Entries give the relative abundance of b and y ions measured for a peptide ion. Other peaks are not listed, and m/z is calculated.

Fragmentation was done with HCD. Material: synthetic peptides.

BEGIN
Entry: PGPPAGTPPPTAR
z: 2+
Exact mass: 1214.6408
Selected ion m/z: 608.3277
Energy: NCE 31
m/z,rel_int,annotation
155.081,31,b2
175.119,24,y1
246.156,1,y2
252.134,15,b3
319.685,1,y6(2+)
349.187,4,b4
420.224,13,b5
477.246,1,b6
482.764,11,y10(2+)
531.291,100,y11(2+)
541.309,6,y5
559.801,10,y12(2+)
578.293,5,b7
638.362,39,y6
675.346,1,b8
739.410,7,y7
796.431,14,y8
867.468,5,y9
964.521,29,y10
1041.536,1,b12
1061.574,1,y11
1118.595,4,y12
END

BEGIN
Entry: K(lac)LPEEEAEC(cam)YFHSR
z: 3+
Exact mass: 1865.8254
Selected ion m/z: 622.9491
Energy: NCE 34
m/z,rel_int,annotation
175.119,100,y1
200.109,14,y3(2+)
262.151,46,y2
273.643,6,y4(2+)
314.207,43,b2
399.210,62,y3
411.260,9,b3
546.278,57,y4
709.342,39,y5
END

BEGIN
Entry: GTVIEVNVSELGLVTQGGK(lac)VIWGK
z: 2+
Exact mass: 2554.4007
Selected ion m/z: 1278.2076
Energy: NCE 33
m/z,rel_int,annotation
147.113,13,y1
159.076,11,b2
258.145,100,b3
371.229,51,b4
500.271,64,b5
599.340,64,b6
713.383,6,b7
899.483,3,b9
1141.610,6,b11
1311.715,2,b13
1753.933,4,b18
END

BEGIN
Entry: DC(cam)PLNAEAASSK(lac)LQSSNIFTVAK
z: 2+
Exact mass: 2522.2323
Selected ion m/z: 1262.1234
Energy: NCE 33
m/z,rel_int,annotation
147.113,52,y1
218.150,81,y2
317.218,52,y3
418.266,92,y4
565.334,73,y5
879.493,49,y8
966.525,100,y9
1094.584,65,y10
1207.668,67,y11
1407.784,39,y12
1494.816,40,y13
1581.848,66,y14
1652.885,61,y15
1723.922,58,y16
END

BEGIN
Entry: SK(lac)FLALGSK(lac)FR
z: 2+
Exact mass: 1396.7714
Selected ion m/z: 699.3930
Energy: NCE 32
m/z,rel_int,annotation
175.119,23,y1
288.155,100,b2
310.176,1,b5(2+)
322.187,10,y2
366.718,1,b6(2+)
395.229,1,b7(2+)
435.224,71,b3
522.303,7,y3
548.308,10,b4
609.336,12,y4
619.345,10,b5
666.357,61,y5
732.429,1,b6
779.441,54,y6
789.451,2,b7
850.478,73,y7
963.562,51,y8
1076.599,1,b9
1110.631,65,y9
1223.667,1,b10
1310.747,1,y10
END